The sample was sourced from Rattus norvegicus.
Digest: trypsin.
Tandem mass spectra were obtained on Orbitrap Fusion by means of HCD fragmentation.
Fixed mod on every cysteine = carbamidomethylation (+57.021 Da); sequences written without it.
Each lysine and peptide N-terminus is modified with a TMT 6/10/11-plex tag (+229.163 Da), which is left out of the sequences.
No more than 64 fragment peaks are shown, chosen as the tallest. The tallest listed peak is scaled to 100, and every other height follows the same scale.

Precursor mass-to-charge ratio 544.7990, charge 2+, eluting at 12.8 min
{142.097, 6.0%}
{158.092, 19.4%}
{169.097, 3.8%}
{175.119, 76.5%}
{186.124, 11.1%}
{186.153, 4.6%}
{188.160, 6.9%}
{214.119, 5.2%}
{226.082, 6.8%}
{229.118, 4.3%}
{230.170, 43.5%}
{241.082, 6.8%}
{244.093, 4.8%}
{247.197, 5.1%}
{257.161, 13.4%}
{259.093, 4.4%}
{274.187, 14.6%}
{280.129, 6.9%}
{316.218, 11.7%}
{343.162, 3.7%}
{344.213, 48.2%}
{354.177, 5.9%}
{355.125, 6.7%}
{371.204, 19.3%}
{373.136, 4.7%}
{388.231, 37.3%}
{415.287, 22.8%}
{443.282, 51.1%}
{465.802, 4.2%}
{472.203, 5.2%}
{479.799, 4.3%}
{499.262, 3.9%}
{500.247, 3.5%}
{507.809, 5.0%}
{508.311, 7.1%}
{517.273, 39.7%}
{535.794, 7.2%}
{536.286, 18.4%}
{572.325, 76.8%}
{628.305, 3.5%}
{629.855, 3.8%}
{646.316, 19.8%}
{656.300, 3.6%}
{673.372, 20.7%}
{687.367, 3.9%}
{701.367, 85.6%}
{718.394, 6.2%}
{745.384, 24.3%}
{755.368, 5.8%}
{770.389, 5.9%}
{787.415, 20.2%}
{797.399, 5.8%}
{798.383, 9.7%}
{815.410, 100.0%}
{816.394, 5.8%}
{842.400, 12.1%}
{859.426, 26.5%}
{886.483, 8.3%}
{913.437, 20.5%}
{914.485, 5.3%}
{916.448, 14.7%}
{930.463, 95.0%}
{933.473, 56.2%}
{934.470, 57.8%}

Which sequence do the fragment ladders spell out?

Precursor m/z = 544.7990, charge = 2+, neutral mass = 1087.583 Da.

Here is the y series, read from the C-terminus and starting from water plus a proton (19.018):
y1 175.119: +156.101 = R
y2 274.187: +99.068 = V
y3 388.231: +114.044 = N
y4 517.273: +129.042 = E
y5 646.316: +129.043 = E
y6 745.384: +99.068 = V
Last y ion to whole peptide (MH+): 343.21 = N with the terminal +229.16

Series: b; read from: N-terminus; start: a proton (1.007):
b1 344.213: +343.206 = N with the terminal +229.16
b2 443.282: +99.069 = V
b3 572.325: +129.043 = E
b4 701.367: +129.042 = E
b5 815.410: +114.043 = N
b6 914.485: +99.075 = V
Delta mass, final b ion to full peptide (MH+ minus water): 156.10 = R

The peptide matched here is NVEENVR; its mass is calculated as 1087.582 Da.

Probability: 99%
Identified fragments: 158.092 y1-NH3; 175.119 y1; 186.124 internal NV-CO; 214.119 internal NV; 226.082 internal EN-H2O; 229.118 internal VE; 230.170 cleaved tag; 241.082 internal EE-H2O; 244.093 internal EN; 257.161 y2-NH3; 259.093 internal EE; 274.187 y2; 316.218 a1; 343.162 internal ENV; 344.213 b1; 355.125 internal EEN-H2O; 371.204 y3-NH3; 373.136 internal EEN; 388.231 y3; 415.287 a2; 443.282 b2; 472.203 internal VEEN; 499.262 y4-H2O; 500.247 y4-NH3; 517.273 y4; 535.794 prec-H2O^2; 536.286 prec-NH3^2; 572.325 b3; 628.305 y5-H2O; 646.316 y5; 673.372 a4; 701.367 b4; 745.384 y6; 787.415 a5; 797.399 b5-H2O; 798.383 b5-NH3; 815.410 b5; 886.483 a6; 914.485 b6